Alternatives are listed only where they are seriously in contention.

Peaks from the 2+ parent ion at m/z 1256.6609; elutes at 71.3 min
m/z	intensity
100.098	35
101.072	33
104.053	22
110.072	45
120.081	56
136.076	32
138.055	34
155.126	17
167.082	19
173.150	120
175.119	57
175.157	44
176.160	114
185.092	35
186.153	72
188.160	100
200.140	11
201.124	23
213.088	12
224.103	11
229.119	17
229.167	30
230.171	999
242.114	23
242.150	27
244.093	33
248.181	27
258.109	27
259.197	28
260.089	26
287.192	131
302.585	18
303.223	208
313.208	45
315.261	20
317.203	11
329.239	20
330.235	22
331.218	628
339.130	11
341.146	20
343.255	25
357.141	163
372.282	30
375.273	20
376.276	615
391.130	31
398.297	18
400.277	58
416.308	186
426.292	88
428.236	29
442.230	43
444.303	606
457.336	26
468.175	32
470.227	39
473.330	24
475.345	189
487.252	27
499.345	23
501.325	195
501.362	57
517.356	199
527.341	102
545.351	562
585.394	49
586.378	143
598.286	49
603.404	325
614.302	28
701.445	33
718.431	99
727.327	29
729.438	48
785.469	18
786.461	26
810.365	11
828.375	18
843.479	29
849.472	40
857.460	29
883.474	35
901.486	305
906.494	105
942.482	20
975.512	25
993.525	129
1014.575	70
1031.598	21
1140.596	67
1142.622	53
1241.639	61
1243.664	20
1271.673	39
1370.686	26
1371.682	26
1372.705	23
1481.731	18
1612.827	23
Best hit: (+229.16)-TLTPSGDLQETFSGMDQVK(+229.16)
Probability: 0.99
Close rivals: none close
Elemental formula: C103[13C]8H180N24[15N]2O37S
Monoisotopic mass: 2511.2933 Da
Mass error: +5.6 ppm
Species: Mus musculus
Order not shown by the fragments: P4-S5
Ion assignments:
ion	m/z
tag ion	230.171
b1	331.218
y1	376.276
b2	444.303
b3	545.351
y3	603.404
b7	901.486
a1	303.223
a3	517.356
y2	475.345
a2	416.308
internal PSGD	357.141
y3-NH3	586.378
y7	993.525
y6	906.494
b3-H2O	527.341
y4	718.431
b2-H2O	426.292
b8	1014.575
y8	1140.596
y9	1241.639
immonium F	120.081
b9	1142.622
y3-H2O	585.394
internal PSGDLQ	598.286
b5	729.438
y5	849.472
b10	1271.673
internal PSGDL	470.227
b7-H2O	883.474
internal PS	185.092
a5	701.445
immonium Q	101.072
internal DQ	244.093
internal SGMD	391.130
internal QE	258.109
internal LQ	242.150
y2-H2O	457.336
y10 isotope	1371.682
y10	1370.686
b6	786.461
internal SGD	260.089
y7-H2O	975.512
internal PSG	242.114
internal DL-CO	201.124
immonium M	104.053
internal PS-H2O	167.082
y11-NH3	1481.731
internal DL	229.119
internal PSG-H2O	224.103

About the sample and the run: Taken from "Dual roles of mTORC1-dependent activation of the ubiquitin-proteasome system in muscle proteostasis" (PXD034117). Sampled organism(s): Mus musculus. Proteolysis was carried out with trypsin. The measurements were made on Q Exactive HF.